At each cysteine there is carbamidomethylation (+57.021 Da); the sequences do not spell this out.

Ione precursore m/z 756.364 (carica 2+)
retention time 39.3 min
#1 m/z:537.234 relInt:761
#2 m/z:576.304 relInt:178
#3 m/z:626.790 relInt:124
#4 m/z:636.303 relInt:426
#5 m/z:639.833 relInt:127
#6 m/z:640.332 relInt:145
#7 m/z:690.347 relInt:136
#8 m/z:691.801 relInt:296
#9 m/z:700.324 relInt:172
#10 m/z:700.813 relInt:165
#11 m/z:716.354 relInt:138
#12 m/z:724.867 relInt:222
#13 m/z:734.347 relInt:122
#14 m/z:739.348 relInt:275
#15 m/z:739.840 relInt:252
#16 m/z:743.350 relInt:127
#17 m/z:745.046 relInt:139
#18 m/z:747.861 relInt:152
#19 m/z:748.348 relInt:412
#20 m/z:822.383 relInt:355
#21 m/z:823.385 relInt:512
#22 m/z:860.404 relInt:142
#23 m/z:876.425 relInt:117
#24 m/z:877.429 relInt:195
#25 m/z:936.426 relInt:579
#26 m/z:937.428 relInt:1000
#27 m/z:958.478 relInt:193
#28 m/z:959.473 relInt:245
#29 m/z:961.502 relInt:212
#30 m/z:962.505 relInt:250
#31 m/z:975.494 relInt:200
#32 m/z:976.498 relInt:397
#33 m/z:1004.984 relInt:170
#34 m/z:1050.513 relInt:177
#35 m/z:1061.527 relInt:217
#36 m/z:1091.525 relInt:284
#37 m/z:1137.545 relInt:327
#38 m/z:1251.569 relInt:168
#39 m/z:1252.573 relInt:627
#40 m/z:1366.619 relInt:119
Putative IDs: {"IFDSLNWVDQM(ox)K": "90%"}
Chemical formula: C68H102N16O21S; Bonds covered: 5 of 11; From protein: Pyruvate carboxylase (pycA, A0A0H3JRU9); Location: 646-657; Taxon: Staphylococcus aureus; Neutral mass: 1510.713 Da; Stretches of unproven order: I1-F2, D3-L5, D9-K12
Peaks accounted for:
y4: 537.23
b5: 576.30
y5: 636.30
b6: 690.35
y6: 822.38
b7: 876.43
y7: 936.43
b8: 975.49
y10: 1251.57

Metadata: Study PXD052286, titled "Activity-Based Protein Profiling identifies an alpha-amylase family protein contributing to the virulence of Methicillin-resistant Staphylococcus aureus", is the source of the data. Taxonomy: Staphylococcus aureus. Live cells labelled with biotinylated probes (2 µM) or DMSO, lysed in RIPA, streptavidin enrichment, on-bead trypsin digestion, C18 cleanup; nanoLC C18 60 min gradient, Orbitrap Exploris 480 DDA Top20; Proteome Discoverer 2.5. Recorded for this sample: strain: USA300 JE2; material: cells; medium: tryptic soy agar with 100 mM MgCl2; time: 24 h growth; extract: streptavidin enrichment of probe-labelled proteins. The proteins were cleaved with trypsin. Ions fragmented via CID.